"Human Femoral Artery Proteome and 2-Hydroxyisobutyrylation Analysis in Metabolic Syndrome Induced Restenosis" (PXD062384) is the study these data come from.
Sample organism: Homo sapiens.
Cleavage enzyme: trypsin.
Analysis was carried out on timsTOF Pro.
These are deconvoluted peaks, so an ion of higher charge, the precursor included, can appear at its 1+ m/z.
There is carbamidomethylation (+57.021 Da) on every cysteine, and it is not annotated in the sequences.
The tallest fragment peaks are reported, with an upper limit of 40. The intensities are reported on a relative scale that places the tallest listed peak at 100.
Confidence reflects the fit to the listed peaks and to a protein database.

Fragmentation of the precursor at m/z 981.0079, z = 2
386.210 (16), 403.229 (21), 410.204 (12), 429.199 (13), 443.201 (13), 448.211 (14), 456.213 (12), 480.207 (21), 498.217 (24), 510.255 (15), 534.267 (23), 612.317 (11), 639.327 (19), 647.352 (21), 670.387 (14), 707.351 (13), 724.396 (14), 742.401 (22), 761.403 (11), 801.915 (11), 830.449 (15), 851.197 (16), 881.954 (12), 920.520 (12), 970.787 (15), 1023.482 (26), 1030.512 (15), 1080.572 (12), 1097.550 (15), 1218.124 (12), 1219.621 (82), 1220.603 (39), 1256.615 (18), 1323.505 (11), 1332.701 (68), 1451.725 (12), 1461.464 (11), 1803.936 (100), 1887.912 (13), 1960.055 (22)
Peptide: ISVN(+0.98)N(+0.98)VLPVFDNLMQQK - highly likely, 85%
Formula: C87H141N21O28S | Monoisotopic mass: 1959.9976 Da | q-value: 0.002 | From protein: Cathepsin D (CTSD, P07339) | Position in protein: 206-222 | Organism: Homo sapiens
Annotated peaks: 386.21 y3-NH3, 403.23 y3, 429.20 int VN(+0.98)N(+0.98)V, 534.27 y4, 647.35 y5, 724.40 b7-H2O, 742.40 b7, 761.40 y6, 920.52 b9-H2O, 1023.48 y8, 1219.62 y10, 1332.70 y11